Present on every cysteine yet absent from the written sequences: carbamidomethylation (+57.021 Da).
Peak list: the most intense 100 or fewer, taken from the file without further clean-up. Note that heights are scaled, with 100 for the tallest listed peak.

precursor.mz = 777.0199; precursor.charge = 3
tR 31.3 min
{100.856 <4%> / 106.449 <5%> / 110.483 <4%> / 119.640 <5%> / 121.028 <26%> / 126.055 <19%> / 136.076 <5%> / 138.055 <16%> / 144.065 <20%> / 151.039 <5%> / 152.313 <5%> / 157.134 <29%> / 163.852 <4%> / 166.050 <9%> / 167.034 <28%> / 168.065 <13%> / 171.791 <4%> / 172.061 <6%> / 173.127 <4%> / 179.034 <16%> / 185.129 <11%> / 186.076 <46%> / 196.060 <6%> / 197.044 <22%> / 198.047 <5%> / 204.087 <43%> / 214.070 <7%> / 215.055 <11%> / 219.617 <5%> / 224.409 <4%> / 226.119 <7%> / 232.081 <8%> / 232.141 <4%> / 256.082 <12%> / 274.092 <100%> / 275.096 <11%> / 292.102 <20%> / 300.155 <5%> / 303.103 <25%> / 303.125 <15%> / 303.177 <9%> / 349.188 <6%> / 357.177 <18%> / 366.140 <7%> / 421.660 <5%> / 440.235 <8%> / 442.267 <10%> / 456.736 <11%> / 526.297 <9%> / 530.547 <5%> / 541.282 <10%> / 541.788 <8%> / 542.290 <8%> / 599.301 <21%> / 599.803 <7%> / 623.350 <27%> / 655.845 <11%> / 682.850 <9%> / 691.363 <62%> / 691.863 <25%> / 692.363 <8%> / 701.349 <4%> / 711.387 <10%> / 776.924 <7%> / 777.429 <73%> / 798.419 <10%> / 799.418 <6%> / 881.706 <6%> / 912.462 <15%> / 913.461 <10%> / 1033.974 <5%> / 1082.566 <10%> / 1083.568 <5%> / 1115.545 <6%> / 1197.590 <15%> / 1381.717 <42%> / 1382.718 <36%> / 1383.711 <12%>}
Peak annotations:
ox HexNAc fragment: 138.055
ox HexNAc fragment: 144.065
a2+: 157.134
ox HexNAc-2H2O: 168.065
b2+: 185.129
ox HexNAc-H2O: 186.076
ox HexNAc: 204.087
y2+: 232.141
ox NeuAc-H2O: 274.092
ox NeuAc-H2O iso1: 275.096
ox NeuAc: 292.102
b3+: 300.155
y3+: 303.177
b4+: 357.177
ox HexHexNAc: 366.140
y4+: 440.235
y9++: 456.736
y5+: 541.282
y12++: 599.301
y12++ iso1: 599.803
y13++: 655.845
Y0++: 691.363
Y0++ iso1: 691.863
Y0++ iso2: 692.363
y7+: 711.387
y8+: 798.419
y8+ iso1: 799.418
y9+: 912.462
y9+ iso1: 913.461
y11+: 1082.566
y11+ iso1: 1083.568
y12+: 1197.590
Y0+: 1381.717
Y0+ iso1: 1382.718
Y0+ iso2: 1383.711
Top candidate: ALDGINSGITHAGR plus O-linked sugar of composition HexNAc1Hex1NeuAc2 (+947.323 Da), site not determined
Assignment confidence: probable, 90%
Observed mass: 2328.038 Da

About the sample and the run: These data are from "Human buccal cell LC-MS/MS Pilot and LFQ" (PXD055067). The biological material was derived from Homo sapiens. Conditions of this sample: material: buccal epithelial cells; clinical group: healthy control. Peptides were generated by digestion with trypsin. Acquisition details: instrument Q Exactive HF-X, fragmentation HCD.